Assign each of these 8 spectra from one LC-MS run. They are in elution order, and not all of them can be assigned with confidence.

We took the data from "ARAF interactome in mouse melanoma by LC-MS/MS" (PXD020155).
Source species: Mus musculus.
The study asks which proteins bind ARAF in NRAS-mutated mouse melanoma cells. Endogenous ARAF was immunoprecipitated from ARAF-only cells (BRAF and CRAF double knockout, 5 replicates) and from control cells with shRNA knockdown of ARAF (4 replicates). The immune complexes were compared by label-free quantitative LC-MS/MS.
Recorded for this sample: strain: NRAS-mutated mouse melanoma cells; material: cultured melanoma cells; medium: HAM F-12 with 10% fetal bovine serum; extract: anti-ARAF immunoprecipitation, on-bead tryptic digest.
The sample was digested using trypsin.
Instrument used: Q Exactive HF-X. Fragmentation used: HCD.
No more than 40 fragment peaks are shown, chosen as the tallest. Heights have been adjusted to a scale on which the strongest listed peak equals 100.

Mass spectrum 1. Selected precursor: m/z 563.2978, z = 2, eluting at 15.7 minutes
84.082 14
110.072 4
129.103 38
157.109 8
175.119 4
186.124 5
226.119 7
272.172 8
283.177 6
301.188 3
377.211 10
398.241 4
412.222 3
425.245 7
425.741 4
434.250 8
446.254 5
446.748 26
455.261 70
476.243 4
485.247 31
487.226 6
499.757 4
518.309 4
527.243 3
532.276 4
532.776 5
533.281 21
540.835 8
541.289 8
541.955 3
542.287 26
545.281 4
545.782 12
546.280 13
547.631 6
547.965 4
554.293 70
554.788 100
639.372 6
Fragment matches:
* 554.788 = parent-NH3++
* 554.293 = parent-H2O++
* 455.261 = y7++
* 446.748 = y7-NH3++
* 157.109 = y1-H2O
* 272.172 = y2
* 639.372 = y5
* 487.226 = b4
* 476.243 = b8++
* 175.119 = y1
* 398.241 = y6++
Peptide candidates:
1) TDNRPRNPR (very high)
Measured neutral mass: 1124.581 Da

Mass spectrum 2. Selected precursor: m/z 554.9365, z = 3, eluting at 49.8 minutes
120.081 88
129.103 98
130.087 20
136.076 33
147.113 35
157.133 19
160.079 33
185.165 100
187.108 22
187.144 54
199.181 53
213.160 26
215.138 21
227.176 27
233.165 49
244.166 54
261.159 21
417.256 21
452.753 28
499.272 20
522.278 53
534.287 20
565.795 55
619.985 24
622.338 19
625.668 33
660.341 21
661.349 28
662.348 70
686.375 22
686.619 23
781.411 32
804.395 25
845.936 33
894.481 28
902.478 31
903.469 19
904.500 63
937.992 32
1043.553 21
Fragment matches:
* 129.103 = y1-H2O
* 120.081 = immonium F
* 904.500 = y7
* 147.113 = y1
* 136.076 = immonium Y
* 452.753 = y7++
* 534.287 = y8++
* 130.087 = y1-NH3
Peptide candidates:
1) MTFSEYPYNNLRK (high)
Measured neutral mass: 1661.788 Da

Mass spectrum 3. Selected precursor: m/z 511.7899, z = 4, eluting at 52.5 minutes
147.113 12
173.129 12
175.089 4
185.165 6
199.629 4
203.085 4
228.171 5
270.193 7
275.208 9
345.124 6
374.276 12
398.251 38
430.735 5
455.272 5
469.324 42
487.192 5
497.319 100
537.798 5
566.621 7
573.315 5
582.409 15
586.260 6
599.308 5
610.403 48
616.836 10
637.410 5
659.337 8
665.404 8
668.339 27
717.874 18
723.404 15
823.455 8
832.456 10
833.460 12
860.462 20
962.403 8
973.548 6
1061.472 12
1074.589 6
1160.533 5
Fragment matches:
* 497.319 = b4
* 610.403 = b5
* 469.324 = a4
* 398.251 = b3
* 668.339 = y12++
* 860.462 = y7
* 717.874 = y13++
* 582.409 = a5
* 723.404 = y6
* 374.276 = y3
* 147.113 = y1
* 616.836 = y11++
* 275.208 = y2
* 659.337 = y12-H2O++
* 270.193 = b2
* 973.548 = y8
* 1074.589 = y9
* 487.192 = internal HSFD
* 430.735 = y7++
* 537.798 = y9++
* 573.315 = y10++
* 228.171 = internal VK
* 203.085 = internal VC
* 175.089 = internal VC-CO
* 199.629 = b3++
Peptide candidates:
1) RLQVIVCSATLHSFDVKK (very high)
Measured neutral mass: 2043.130 Da

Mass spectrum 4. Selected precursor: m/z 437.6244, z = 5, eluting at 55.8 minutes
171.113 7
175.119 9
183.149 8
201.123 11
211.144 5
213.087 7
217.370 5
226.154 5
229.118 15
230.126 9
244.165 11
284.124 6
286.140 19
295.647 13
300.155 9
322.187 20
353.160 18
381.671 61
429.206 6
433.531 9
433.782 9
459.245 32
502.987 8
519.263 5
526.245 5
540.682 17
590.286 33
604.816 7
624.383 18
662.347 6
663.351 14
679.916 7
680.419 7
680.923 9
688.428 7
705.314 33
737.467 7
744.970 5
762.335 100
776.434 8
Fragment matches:
* 229.118 = b2
* 244.165 = y2
* 201.123 = a2
* 300.155 = b3
* 604.816 = y10++
* 519.263 = y8-NH3++
* 226.154 = y2-H2O
Peptide candidates:
1) VEAPDVEVHGPDWHLKMPK (low)
Measured neutral mass: 2183.086 Da

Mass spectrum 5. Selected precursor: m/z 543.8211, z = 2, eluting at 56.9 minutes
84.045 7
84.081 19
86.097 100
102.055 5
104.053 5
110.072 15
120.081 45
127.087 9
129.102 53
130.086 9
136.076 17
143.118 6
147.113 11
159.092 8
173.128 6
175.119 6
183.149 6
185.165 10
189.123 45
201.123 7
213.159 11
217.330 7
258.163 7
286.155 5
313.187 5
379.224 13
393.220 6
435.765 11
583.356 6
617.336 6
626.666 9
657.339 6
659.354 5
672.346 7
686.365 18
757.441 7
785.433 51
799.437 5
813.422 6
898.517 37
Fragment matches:
* 86.097 = immonium L/I
* 785.433 = b9
* 189.123 = y2
* 898.517 = b10
* 84.081 = immonium K-NH3
* 686.365 = b8
* 213.159 = internal VL
* 185.165 = internal VL-CO
* 757.441 = a9
* 393.220 = b9++
* 583.356 = b7
Peptide candidates:
1) IKGVGGACVLVA (high)
Measured neutral mass: 1085.628 Da

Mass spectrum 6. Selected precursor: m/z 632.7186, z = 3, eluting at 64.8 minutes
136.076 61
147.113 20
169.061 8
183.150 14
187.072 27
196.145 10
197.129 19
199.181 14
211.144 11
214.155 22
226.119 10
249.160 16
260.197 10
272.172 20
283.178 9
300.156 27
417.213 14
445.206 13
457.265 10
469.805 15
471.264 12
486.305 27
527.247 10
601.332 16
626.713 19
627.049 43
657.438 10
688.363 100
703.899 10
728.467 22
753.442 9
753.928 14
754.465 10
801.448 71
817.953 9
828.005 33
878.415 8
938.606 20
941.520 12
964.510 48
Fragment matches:
* 627.049 = parent-NH3+++
* 828.005 = y15++
* 214.155 = a2
* 728.467 = y7
* 147.113 = y1
* 938.606 = y9
* 626.713 = parent-H2O+++
* 469.805 = y9++
* 753.928 = b14-NH3++
* 941.520 = b8-NH3
* 471.264 = b8-NH3++
* 754.465 = y14++
* 703.899 = b13-H2O++
* 260.197 = y2
Peptide candidates:
1) QLFGDRKLPLAGQVLLK (high)
Measured neutral mass: 1895.134 Da
Likely interfering peptide: EGLYLSDTLPR/2 at m/z 632.33, with b2 187.072, y2 272.172, b3 300.156, y4 486.305, y5 601.332, y6 688.363, y7 801.448, y8 964.510

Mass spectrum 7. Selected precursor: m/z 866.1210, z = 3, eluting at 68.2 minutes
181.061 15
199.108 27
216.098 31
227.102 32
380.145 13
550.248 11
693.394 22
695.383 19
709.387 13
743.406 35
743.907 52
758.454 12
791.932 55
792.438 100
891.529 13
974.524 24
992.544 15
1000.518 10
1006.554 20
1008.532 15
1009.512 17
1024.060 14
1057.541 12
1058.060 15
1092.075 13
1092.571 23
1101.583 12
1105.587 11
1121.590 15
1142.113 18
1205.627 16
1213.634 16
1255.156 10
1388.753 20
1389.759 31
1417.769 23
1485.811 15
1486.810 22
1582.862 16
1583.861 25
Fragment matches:
* 974.524 = y18++
* 1417.769 = y13
* 693.394 = y6
* 1006.554 = y9
* 1213.634 = y22++
* 1024.060 = y19++
* 891.529 = y8
* 709.387 = y13++
* 1105.587 = y20++
* 550.248 = b5
Peptide candidates:
1) AVSEYVSSIKDPSNLDVVGKDVFK (high)
Measured neutral mass: 2595.341 Da
Likely interfering peptide: SQPEPSPVLSQLSQRQQHQTQAVSVPPPGLESFSSLAKPR/5 at m/z 865.46, with b2 216.098, y7 758.454, y10 1121.590, y13 1388.753, y14 1485.811, y15 1582.862

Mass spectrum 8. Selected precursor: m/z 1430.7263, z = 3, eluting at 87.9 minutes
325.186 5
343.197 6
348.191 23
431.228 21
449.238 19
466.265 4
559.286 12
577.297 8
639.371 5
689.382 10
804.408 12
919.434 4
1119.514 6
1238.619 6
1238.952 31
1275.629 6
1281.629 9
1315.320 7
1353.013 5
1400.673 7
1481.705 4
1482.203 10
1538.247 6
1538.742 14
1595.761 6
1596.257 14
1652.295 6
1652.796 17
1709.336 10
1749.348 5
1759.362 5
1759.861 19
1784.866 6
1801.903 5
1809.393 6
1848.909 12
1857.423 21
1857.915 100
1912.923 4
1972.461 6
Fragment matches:
* 348.191 = b3
* 1857.423 = y32++
* 431.228 = b4-H2O
* 449.238 = b4
* 1759.861 = y30++ 13C
* 1652.796 = y28++ 13C
* 1538.742 = y26++ 13C
* 1596.257 = y27++ 13C
* 559.286 = b5-H2O
* 1848.909 = y32-NH3++
* 804.408 = y7
* 1482.203 = y25++ 13C
* 689.382 = y6
* 577.297 = b5
* 1595.761 = y27++
* 1119.514 = y10
* 1652.295 = y28++
* 1538.247 = y26++
* 343.197 = internal LTQ
* 1759.362 = y30++
* 325.186 = internal QPV
* 639.371 = internal PVTLLD
* 1481.705 = y25++
* 919.434 = y8
Peptide candidates:
1) SFLTQPVTLLDIYTHWQQTSELGQKQKAEDDETLQAK (high)
Measured neutral mass: 4289.157 Da